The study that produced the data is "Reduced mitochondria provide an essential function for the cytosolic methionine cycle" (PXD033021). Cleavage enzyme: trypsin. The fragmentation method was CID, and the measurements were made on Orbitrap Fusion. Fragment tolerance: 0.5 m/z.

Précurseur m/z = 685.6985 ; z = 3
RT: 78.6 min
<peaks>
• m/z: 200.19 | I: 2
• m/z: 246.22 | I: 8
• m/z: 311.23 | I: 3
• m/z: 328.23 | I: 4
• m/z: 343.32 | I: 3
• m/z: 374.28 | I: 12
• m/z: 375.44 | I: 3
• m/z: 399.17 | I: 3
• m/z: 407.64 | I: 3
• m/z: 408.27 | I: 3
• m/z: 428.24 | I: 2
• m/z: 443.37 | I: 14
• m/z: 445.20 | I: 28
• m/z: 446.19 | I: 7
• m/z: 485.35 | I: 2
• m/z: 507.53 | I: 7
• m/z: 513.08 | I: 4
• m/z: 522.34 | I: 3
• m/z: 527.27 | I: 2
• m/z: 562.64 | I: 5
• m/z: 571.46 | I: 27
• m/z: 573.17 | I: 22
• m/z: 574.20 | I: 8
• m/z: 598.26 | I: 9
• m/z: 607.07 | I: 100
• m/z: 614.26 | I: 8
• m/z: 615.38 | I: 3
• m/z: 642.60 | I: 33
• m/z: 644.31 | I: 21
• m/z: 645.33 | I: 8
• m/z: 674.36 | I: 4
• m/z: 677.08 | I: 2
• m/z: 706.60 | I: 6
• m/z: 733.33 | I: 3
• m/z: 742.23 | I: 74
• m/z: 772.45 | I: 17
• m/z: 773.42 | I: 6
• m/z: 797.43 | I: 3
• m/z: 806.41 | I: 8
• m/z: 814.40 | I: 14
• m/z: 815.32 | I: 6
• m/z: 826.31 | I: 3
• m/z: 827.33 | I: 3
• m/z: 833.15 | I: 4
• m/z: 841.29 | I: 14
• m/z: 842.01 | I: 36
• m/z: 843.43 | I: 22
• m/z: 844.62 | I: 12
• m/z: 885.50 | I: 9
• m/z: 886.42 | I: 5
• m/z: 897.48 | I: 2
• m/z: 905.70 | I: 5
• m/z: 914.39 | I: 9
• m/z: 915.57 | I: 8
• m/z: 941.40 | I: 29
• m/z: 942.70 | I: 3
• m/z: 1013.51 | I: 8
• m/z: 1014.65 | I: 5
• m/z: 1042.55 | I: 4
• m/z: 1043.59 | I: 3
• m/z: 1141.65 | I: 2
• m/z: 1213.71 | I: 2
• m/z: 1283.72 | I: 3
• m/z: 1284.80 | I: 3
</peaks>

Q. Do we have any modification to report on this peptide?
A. Yes, the peptide bears a TMT 6/10/11-plex tag on the N-terminus.

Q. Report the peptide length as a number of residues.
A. 18 residues in total.

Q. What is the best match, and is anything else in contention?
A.
#1 [+229.1629]-LAAEAEAQQAAQAQAQAR (almost certain)

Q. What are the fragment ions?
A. 246.22 (y2), 374.28 (y3), 445.20 (y4), 573.17 (y5), 644.31 (y6), 772.45 (y7), 843.43 (y8), 914.39 (y9), 1042.55 (y10), 343.32 (b1), 485.35 (b3), 614.26 (b4), 814.40 (b6), 885.50 (b7), 443.37 (b7^2), 1013.51 (b8), 1141.65 (b9), 571.46 (b9^2), 607.07 (b10^2), 1283.72 (b11), 642.60 (b11^2), 742.23 (b13^2), 806.41 (b14^2), 841.29 (b15^2), 941.40 (b17^2), 428.24 (y4-17), 826.31 (y8-17), 375.44 (y3 13C), 446.19 (y4 13C), 574.20 (y5 13C), 615.38 (b4 13C), 645.33 (y6 13C), 773.42 (y7 13C), 815.32 (b6 13C), 844.62 (y8 13C), 886.42 (b7 13C), 1014.65 (b8 13C), 1043.59 (y10 13C), 1284.80 (b11 13C)

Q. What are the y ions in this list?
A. y2, y3, y4, y5, y6, y7, y8, y9 and y10.